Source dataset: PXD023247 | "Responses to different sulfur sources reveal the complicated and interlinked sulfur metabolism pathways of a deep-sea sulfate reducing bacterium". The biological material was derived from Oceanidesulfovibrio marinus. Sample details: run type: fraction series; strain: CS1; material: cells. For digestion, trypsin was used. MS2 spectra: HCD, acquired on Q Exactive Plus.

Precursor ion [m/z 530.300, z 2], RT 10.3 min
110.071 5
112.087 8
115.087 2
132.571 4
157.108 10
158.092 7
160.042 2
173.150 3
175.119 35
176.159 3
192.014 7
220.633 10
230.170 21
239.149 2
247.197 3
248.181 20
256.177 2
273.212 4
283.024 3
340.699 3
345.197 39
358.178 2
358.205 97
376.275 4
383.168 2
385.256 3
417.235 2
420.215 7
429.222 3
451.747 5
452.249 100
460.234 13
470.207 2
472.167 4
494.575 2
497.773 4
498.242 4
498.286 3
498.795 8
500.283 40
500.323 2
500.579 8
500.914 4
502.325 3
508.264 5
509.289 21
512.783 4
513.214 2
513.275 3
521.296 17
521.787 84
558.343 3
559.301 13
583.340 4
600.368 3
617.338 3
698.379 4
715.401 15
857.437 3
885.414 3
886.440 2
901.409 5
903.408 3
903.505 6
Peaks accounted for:
112.087 immonium R-NH3
157.108 y1-H2O
158.092 y1-NH3
175.119 y1
230.170 whole tag
256.177 internal VR
340.699 b4-NH3++
345.197 b1
358.205 y6++
460.234 y4
521.296 precursor-H2O++
521.787 precursor-NH3++
583.340 b3-NH3
600.368 b3
698.379 y6-NH3
715.401 y6
Top hit: (tmt)-DVRPMGR (55%)